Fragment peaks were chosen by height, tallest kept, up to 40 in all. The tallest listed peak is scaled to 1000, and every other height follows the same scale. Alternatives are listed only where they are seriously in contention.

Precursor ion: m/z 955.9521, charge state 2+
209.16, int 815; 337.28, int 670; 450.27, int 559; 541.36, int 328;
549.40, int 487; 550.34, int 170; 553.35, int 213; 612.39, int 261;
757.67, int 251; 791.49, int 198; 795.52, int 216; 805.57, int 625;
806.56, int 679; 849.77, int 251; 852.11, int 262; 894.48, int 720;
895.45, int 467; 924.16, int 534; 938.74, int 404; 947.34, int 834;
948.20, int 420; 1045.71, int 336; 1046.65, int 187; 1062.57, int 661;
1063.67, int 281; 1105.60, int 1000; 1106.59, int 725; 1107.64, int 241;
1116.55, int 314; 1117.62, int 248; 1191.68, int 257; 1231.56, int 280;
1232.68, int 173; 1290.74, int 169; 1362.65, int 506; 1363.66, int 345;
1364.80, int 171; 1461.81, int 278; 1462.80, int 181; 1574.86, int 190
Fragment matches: 541.36 y4, 612.39 y5, 1116.55 y9, 1231.56 y10, 1362.65 y11, 1461.81 y12, 1574.86 y13, 852.11 y14^2, 209.16 b2, 337.28 b3, 450.27 b4, 549.40 b5, 795.52 b7, 894.48 y7-18, 947.34 prec-18^2, 550.34 b5 iso1, 895.45 y7-18 iso1, 1117.62 y9 iso1, 1232.68 y10 iso1, 1363.66 y11 iso1, 1462.80 y12 iso1
Interpretation: AHQLVMDGFNWAHEQK, probability 0.99
Modified residues: none | Matched intensity: 52% | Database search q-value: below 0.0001 | Measured neutral mass: 1909.890 Da | Residues whose order the peaks leave open: A1-H2, G8-W11, H13-K16

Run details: This one is from Arabidopsis thaliana. The sample: material: seedlings; time: 10 days old. The peptides come from proteins digested with trypsin. Measured on Orbitrap Fusion. MS2 resolution: low (0.5 m/z tolerance).